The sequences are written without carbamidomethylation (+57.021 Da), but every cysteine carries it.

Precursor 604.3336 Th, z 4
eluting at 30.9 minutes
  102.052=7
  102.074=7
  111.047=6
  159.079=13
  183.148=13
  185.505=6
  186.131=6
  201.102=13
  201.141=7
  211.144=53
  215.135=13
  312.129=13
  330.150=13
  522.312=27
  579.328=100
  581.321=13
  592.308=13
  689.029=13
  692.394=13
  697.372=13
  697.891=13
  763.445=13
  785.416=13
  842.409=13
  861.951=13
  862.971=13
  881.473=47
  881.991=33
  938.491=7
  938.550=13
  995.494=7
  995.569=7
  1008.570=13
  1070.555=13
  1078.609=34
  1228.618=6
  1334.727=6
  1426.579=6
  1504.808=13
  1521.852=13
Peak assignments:
m/z 522.312: y4
m/z 579.328: y5
m/z 763.445: y7
m/z 1078.609: y10
m/z 881.473: y16²⁺
m/z 861.951: b16²⁺
m/z 1334.727: y12-H2O
m/z 312.129: b3-H2O
m/z 938.491: b18-NH3²⁺
Likeliest peptide: NSQPIIPLQAHHALMAIGTFVR (0.90)
PTMs: none
Chemical formula: C109H176N32O28S
Explained intensity: 39%
Bonds covered: 6 of 21
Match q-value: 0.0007
Observed mass: 2413.305 Da
Order not shown by the fragments: N1-I6, P7-H12, A13-M15, T19-R22

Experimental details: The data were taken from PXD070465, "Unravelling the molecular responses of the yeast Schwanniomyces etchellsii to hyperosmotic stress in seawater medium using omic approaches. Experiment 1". Conditions of this sample: organism: Schwanniomyces etchellsii; strain: CECT 11406; material: yeast cells. The digest was prepared with trypsin. The measurements were made on TripleTOF 6600+.